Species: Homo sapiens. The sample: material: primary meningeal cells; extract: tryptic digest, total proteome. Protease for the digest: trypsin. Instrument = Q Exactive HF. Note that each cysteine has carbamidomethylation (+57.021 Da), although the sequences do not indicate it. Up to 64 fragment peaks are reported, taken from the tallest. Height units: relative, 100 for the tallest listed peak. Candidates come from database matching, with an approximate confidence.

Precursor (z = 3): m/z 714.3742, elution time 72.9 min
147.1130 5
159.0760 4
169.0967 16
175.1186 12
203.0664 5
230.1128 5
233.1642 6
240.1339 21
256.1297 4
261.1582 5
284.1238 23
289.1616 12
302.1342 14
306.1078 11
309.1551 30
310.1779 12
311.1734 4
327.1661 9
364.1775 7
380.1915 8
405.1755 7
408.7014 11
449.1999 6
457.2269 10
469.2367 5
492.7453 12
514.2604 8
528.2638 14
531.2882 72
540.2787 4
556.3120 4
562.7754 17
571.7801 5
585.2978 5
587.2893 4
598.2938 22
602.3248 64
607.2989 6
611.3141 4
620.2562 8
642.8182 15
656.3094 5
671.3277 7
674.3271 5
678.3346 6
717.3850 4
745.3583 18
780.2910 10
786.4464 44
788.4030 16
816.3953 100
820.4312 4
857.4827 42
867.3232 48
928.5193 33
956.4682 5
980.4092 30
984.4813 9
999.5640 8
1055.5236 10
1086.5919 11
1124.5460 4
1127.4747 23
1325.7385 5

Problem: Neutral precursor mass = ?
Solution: Neutral mass: 2140.101 Da; formula: (m/z − 1.00728) × 3.

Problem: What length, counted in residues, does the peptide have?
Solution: Length: 25 residues.

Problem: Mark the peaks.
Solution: 175.12 [y1 +R]; 531.29 [y5]; 602.32 [y6 +A]; 786.45 [y8 +AL]; 857.48 [y9 +A]; 928.52 [y10 +A]; 999.56 [y11 +A]; 1086.59 [y12 +S]; 587.29 [b7]; 674.33 [b8 +S]; 745.36 [b9 +A]; 816.40 [b10 +A]; 408.70 [b10²⁺]; 457.23 [b11²⁺ +P]; 984.48 [b12 +A]; 492.75 [b12²⁺]; 1055.52 [b13 +A]; 528.26 [b13²⁺]; 571.78 [b14²⁺ +S]; 607.30 [b15²⁺ +A]; 642.82 [b16²⁺ +A]; 678.33 [b17²⁺ +A]; 514.26 [y5-NH3]; 585.30 [y6-NH3]; 656.31 [b8-H2O]; 364.18 [b9-H2O²⁺]; 1124.55 [b14-H2O]; 562.78 [b14-H2O²⁺]; 598.29 [b15-H2O²⁺]; 788.40 [a10]; 159.08 [AS internal]; 169.10 [AP internal]; 230.11 [ASA internal]; 240.13 [AAP internal]; 256.13 [APS internal]; 311.17 [AAPA internal]; 327.17 [SAAP internal]; 469.24 [PAASAA internal]

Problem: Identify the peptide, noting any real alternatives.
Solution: RSGASGASAAPAASAAAALAPSATR [confident, 99%]

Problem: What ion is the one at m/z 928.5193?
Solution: That's y10 at m/z 928.5193, in other words the last 10 residues (AAALAPSATR), charge 1+.

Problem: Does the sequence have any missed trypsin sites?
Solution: 1, namely after R1.